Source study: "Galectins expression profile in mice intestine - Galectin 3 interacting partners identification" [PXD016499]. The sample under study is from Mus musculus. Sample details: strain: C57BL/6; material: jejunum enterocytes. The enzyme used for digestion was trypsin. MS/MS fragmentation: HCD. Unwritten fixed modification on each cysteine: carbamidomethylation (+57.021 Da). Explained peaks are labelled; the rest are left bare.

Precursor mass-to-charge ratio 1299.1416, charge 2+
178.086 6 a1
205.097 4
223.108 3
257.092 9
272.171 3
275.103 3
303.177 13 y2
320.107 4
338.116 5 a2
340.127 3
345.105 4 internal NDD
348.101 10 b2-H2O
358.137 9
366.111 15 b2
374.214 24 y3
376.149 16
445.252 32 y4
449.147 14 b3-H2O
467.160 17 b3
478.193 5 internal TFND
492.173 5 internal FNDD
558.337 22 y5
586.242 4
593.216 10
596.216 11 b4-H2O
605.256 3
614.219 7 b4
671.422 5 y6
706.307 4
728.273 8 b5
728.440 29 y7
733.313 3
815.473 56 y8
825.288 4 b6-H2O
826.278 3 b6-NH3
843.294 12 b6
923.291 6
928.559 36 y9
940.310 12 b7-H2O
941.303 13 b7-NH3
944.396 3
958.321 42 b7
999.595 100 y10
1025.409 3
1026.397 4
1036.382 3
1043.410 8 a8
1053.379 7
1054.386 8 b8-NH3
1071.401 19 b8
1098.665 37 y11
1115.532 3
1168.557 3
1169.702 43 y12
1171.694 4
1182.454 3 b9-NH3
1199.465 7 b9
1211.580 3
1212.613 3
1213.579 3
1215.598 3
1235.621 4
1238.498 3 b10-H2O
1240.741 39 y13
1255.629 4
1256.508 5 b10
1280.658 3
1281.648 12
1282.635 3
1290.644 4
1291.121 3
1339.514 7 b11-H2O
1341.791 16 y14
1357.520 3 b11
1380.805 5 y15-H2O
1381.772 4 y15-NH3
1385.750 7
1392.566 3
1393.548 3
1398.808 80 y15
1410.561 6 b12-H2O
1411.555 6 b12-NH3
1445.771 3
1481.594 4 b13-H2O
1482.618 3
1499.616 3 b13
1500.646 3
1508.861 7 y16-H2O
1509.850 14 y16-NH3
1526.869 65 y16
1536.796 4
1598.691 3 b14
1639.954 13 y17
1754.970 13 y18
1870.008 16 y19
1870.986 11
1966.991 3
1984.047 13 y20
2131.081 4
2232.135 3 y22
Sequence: [Acetyl]-YCTFNDDIQGTAAVALSGLLAAQR (favoured, 70%)
Neutral mass: 2596.269 Da